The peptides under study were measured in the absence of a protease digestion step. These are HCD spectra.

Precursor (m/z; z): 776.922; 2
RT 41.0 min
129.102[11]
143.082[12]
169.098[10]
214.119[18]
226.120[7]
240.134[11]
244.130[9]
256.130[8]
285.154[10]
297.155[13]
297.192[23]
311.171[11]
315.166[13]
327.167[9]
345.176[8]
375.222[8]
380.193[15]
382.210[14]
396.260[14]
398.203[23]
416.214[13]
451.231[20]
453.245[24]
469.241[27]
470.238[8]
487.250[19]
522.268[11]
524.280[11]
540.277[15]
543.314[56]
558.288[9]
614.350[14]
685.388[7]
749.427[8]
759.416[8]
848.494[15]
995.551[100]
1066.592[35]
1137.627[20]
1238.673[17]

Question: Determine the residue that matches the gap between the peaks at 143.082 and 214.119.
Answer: The match is alanine (A): gap 71.037, residue mass 71.037.

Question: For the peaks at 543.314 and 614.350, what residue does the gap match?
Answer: Observed difference: 71.036. Matching residue: alanine (A). Residue mass: 71.037.

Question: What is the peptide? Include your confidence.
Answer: AAATTAAPAAAAAPAKVE - 0.99

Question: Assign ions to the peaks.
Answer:
  143.08 b2
  169.10 int AP
  214.12 b3
  226.12 int AAT-H2O
  240.13 int AAP
  244.13 int AAT
  285.15 int AAAA
  297.16 b4-H2O
  297.19 int PAK
  311.17 int AAPA
  315.17 b4
  345.18 int AATT
  375.22 y3
  382.21 int PAAAA
  396.26 int PAKV
  398.20 b5-H2O
  416.21 b5
  453.25 int PAAAAA
  469.24 b6-H2O
  487.25 b6
  540.28 b7-H2O
  543.31 y5
  558.29 b7
  614.35 y6
  685.39 y7
  995.55 y11
  1066.59 y12
  1137.63 y13
  1238.67 y14

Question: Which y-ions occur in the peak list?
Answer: y3, y5, y6, y7, y11, y12, y13 and y14.

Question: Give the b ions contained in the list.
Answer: b2, b3, b4, b5, b6 and b7.

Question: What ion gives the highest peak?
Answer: m/z 995.551 represents y11, namely the last 11 residues (PAAAAAPAKVE), charge 1+.